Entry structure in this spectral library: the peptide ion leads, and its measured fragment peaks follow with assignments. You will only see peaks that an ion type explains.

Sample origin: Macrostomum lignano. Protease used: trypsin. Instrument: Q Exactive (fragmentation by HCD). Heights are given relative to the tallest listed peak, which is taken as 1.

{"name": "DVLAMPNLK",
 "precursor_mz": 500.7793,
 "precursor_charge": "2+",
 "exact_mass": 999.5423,
 "data": [[104.053,0.03,"imm. M"],[129.102,0.04,"y1-H2O"],[130.086,0.03,"y1-NH3"],[147.113,0.05,"y1"],[157.134,0.11,"internal LA-CO"],[185.128,0.10,"internal LA"],[187.108,1.00,"a2"],[212.103,0.20,"internal PN"],[215.103,0.38,"b2"],[260.198,0.03,"y2"],[325.188,0.10,"internal PNL"],[328.187,0.06,"b3"],[374.241,0.03,"y3"],[454.266,0.04,"y4-NH3"],[471.294,0.57,"y4"],[602.334,0.17,"y5"],[673.371,0.19,"y6"],[786.453,0.13,"y7"]]}
ID confidence: confident

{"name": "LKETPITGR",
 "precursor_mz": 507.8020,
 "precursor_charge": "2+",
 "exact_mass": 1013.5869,
 "data": [[102.056,0.04,"imm. E"],[158.093,0.03,"y1-NH3"],[175.119,0.25,"y1"],[211.145,0.03,"internal PI"],[225.160,0.03,"b2-NH3"],[232.140,0.04,"y2"],[240.134,0.05,"internal KE-H2O"],[242.186,0.21,"b2"],[258.145,0.03,"internal KE"],[316.161,0.05,"y3-NH3"],[359.192,0.03,"internal KET"],[371.229,0.18,"b3"],[451.259,0.14,"y8++"],[543.325,0.70,"y5"],[626.362,0.04,"y6-H2O"],[644.374,0.48,"y6"],[755.404,0.24,"y7-H2O"],[773.416,1.00,"y7"],[901.512,0.04,"y8"]]}
ID confidence: confident

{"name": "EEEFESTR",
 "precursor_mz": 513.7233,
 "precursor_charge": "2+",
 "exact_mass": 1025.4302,
 "data": [[102.055,0.67,"a1"],[120.081,0.75,"imm. F"],[158.092,0.08,"y1-NH3"],[175.119,0.41,"y1"],[231.099,0.37,"a2"],[241.082,0.39,"b2-H2O"],[249.124,0.12,"internal EF-CO"],[259.092,0.08,"b2"],[259.107,0.11,"internal EF-H2O"],[276.167,0.20,"y2"],[277.118,0.10,"internal EF"],[363.199,1.00,"y3"],[370.125,0.11,"b3-H2O"],[474.231,0.33,"y4-H2O"],[492.242,0.85,"y4"],[639.311,0.70,"y5"],[750.339,0.20,"y6-H2O"],[768.352,0.51,"y6"]]}
ID confidence: confident

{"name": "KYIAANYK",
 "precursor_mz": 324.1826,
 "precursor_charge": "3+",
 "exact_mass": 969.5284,
 "data": [[101.108,0.06,"a1"],[129.102,1.00,"y1-H2O"],[130.087,0.25,"y1-NH3"],[136.076,0.33,"imm. Y"],[147.113,0.30,"y1"],[257.125,0.04,"internal AAN"],[274.154,0.04,"b2-H2O"],[275.140,0.10,"b2-NH3"],[292.166,0.20,"b2"],[310.176,0.27,"y2"],[387.240,0.18,"b3-H2O"],[405.249,0.23,"b3"],[407.192,0.14,"y3-NH3"],[424.219,0.17,"y3"],[476.287,0.17,"b4"],[478.230,0.05,"y4-NH3"],[495.255,0.13,"y4"],[566.295,0.05,"y5"]]}
ID confidence: confident